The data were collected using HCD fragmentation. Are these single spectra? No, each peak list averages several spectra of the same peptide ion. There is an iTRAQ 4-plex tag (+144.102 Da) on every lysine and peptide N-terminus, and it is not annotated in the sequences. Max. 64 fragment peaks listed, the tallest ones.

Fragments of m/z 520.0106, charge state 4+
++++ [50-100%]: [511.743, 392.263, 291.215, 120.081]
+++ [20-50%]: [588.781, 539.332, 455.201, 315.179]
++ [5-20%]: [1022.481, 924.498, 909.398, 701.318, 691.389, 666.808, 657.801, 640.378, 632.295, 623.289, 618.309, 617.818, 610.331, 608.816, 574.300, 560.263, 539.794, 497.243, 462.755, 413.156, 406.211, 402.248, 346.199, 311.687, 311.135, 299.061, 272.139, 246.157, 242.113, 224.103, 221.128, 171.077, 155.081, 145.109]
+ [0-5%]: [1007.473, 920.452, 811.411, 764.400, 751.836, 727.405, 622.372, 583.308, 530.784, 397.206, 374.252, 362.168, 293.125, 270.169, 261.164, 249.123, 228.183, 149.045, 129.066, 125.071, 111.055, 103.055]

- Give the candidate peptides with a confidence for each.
  TS[Phospho]PGRADLPGSSSTFTK - secure, 98%

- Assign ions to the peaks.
  120.081 immonium F, 145.109 tag ion, 155.081 internal PG, 221.128 internal TF-CO, 224.103 internal PGS-H2O, 242.113 internal PGS, 246.157 b1, 249.123 internal TF, 261.164 y3-H2O 2+, 270.169 y3 2+, 291.215 y1, 311.687 y4-H2O 2+, 315.179 b2-H3PO4, 362.168 b5 2+, 374.252 y2-H2O, 392.263 y2, 397.206 internal ADLP, 406.211 b7-H3PO4 2+, 413.156 b2, 455.201 b7 2+, 462.755 b8-H3PO4 2+, 497.243 internal PGRAD, 511.743 b8 2+, 539.332 y3, 539.794 b10-H3PO4 2+, 560.263 b9 2+, 583.308 b11-H3PO4 2+, 588.781 b10 2+, 610.331 internal PGRADL, 622.372 y4-H2O, 623.289 b11-H2O 2+, 632.295 b11 2+, 640.378 y4, 666.808 b12-H2O 2+, 727.405 y5, 811.411 b7-H3PO4, 909.398 b7, 924.498 b8-H3PO4, 1022.481 b8

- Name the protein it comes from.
  Sorbin and SH3 domain-containing protein 2 (Sorbs2, Q3UTJ2), residues 357 to 373.

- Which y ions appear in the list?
  y1, y2, y3, y4 and y5.